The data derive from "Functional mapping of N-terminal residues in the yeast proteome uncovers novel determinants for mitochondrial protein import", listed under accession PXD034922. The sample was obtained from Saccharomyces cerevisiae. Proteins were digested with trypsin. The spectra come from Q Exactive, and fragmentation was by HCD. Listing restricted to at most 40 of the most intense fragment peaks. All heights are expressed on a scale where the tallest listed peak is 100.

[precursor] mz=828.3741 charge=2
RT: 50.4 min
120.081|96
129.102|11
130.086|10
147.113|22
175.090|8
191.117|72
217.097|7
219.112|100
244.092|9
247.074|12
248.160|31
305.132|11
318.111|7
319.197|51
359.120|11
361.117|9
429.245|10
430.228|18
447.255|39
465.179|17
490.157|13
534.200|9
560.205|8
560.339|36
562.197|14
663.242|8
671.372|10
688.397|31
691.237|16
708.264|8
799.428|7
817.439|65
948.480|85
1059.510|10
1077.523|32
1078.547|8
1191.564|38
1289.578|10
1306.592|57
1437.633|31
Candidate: FAMDNEMEQLQATK
Estimated probability: 0.99
Molecular formula: C69H110N18O25S2
Theoretical neutral mass: 1654.7331 Da
Precursor error: +0.3 ppm
Share of listed intensity explained: 93%
Cleavages seen: 12 of 13
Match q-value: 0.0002
Protein: N-alpha-acetyltransferase 35, NatC auxiliary subunit (MAK10, Q02197)
Protein positions: 520-533
Matched peaks:
120.081|96 [immonium F]
129.102|11 [y1-H2O]
130.086|10 [y1-NH3]
147.113|22 [y1]
175.090|8 [none]
191.117|72 [a2]
217.097|7 [none]
219.112|100 [b2]
244.092|9 [internal-NE]
247.074|12 [internal-MD]
248.160|31 [y2]
305.132|11 [none]
318.111|7 [internal-AMD]
319.197|51 [y3]
359.120|11 [internal-DNE]
361.117|9 [internal-MDN]
429.245|10 [y4-H2O]
430.228|18 [y4-NH3]
447.255|39 [y4]
465.179|17 [b4]
490.157|13 [internal-MDNE]
534.200|9 [none]
560.205|8 [none]
560.339|36 [y5]
562.197|14 [b5-NH3]
663.242|8 [none]
671.372|10 [y6-NH3]
688.397|31 [y6]
691.237|16 [b6-NH3]
708.264|8 [b6]
799.428|7 [y7-H2O]
817.439|65 [y7]
948.480|85 [y8]
1059.510|10 [y9-H2O]
1077.523|32 [y9]
1078.547|8 [none]
1191.564|38 [y10]
1289.578|10 [none]
1306.592|57 [y11]
1437.633|31 [y12]